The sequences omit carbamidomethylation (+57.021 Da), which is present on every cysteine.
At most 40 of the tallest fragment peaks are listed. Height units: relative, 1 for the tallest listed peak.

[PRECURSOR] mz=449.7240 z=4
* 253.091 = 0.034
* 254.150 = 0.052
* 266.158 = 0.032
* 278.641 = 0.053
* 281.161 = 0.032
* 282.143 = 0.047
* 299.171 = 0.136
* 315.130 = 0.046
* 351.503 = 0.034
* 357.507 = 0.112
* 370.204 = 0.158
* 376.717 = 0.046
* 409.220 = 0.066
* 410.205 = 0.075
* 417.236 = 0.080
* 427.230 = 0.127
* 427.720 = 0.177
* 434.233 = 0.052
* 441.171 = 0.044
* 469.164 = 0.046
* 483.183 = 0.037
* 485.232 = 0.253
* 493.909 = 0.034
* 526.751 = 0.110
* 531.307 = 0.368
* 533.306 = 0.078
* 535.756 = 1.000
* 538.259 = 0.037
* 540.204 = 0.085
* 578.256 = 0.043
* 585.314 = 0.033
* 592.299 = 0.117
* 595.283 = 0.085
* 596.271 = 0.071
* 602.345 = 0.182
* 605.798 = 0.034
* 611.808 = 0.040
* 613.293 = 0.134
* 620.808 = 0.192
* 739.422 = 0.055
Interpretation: QGLQEGITDDHAPMKR
Certainty: firm, 99%
PTMs: none | Elemental formula: C74H122N24O26S | Monoisotopic mass: 1794.8683 Da | Mass error: -0.8 ppm | Backbone bonds with an ion: 10 of 15 | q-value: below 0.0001 | Source protein: Restriction/modification enzyme (MXAN_1808, Q1DBB9) | Residues: 456-471 | Precursor neutral mass: 1794.867 Da | Order not fixed by the main ion series: Q1-L3, P13-R16
Assigned peaks: 253.091 int(DH), 266.158 y4++, 281.161 b3-H2O, 282.143 b3-NH3, 299.171 b3, 315.130 int(QEG), 357.507 y9+++, 370.204 y6++, 409.220 b4-H2O, 410.205 b4-NH3, 427.230 b4, 427.720 y7++, 485.232 y8++, 526.751 y9-H2O++, 531.307 y4, 535.756 y9++, 538.259 b5-H2O, 585.314 y5-NH3, 592.299 y10++, 595.283 b6-H2O, 596.271 b6-NH3, 602.345 y5, 611.808 y11-H2O++, 613.293 b6, 620.808 y11++

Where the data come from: The sample derives from Myxococcus xanthus DK 1622. Enzymatic digestion was performed using trypsin. Acquired on Orbitrap Exploris 480 with HCD.